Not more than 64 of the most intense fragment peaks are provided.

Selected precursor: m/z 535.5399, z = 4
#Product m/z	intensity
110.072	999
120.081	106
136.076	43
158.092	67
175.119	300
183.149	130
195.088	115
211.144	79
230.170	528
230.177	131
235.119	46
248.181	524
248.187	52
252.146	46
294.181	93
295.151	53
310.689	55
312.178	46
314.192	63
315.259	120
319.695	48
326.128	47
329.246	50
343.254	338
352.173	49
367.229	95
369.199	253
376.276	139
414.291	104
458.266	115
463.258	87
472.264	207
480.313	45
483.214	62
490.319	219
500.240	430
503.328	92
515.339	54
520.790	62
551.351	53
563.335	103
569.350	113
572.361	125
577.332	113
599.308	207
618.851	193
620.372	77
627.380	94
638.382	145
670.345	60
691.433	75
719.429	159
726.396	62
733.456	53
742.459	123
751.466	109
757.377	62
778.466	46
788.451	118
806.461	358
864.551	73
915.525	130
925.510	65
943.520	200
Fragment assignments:
110.072: imm(H)
230.170: tag ion
500.240: y4
806.461: b6
343.254: b1
175.119: y1
369.199: y3
599.308: y5
472.264: b7++
943.520: b7
618.851: b10-H2O++
719.429: b5
915.525: a7
183.149: int(PL-CO)
572.361: b4
315.259: a1
788.451: b6-H2O
195.088: int(GH)
577.332: b9++
120.081: imm(F)
414.291: b2
463.258: b7-H2O++
211.144: int(PL)
691.433: a5
158.092: y1-NH3
925.510: b7-H2O
757.377: y7
520.790: b8++
726.396: b12-H2O++
483.214: y4-NH3
670.345: y6
515.339: b3
295.151: y2-NH3
352.173: y3-NH3
326.128: int(MGH)
778.466: a6
312.178: y2
235.119: int(HP)
Interpretation: [TMT6plex]-LATGFSHPLTQSAVMGHR, probability 99%
Molecular formula: C91[13C]4H152N27[15N]O26S | Calculated mass: 2138.1258 Da | Precursor error: +2.2 ppm | Bond coverage: 16 of 17 | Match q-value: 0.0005 | Source protein: Cytochrome b-245 chaperone 1 (CYBC1, Q9BQA9) | Order not fixed by the main ion series: T10-Q11

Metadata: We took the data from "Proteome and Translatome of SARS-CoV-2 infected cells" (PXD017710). Source species: Homo sapiens. Conditions of this sample: run type: fraction series; material: cells; fraction: 8. Proteolytic enzyme: trypsin. Acquisition details: instrument Q Exactive HF, fragmentation HCD.